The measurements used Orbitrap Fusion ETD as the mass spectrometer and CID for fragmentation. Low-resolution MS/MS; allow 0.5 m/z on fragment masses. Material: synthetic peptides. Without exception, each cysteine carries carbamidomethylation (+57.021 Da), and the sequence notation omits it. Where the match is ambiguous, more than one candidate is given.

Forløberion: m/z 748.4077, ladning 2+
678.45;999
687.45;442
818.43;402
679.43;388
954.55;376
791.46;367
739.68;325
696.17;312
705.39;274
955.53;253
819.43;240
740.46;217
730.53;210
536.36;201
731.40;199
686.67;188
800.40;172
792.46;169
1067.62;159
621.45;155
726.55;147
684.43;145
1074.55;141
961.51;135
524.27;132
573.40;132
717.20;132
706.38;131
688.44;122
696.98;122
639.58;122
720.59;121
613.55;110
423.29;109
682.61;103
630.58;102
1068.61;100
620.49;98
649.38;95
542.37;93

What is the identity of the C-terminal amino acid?
Serine, symbol S.

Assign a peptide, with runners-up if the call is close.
{"EIGELYLPKFSIS": "99%"}

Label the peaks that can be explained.
678.45,y6
791.46,y7
954.55,y8
1067.62,y9
542.37,b5
705.39,b6
818.43,b7
696.17,b12++
524.27,b5-H2O
800.40,b7-H2O
739.68,precursor-H2O++
679.43,y6 isotope
706.38,b6 isotope
792.46,y7 isotope
819.43,b7 isotope
955.53,y8 isotope
1068.61,y9 isotope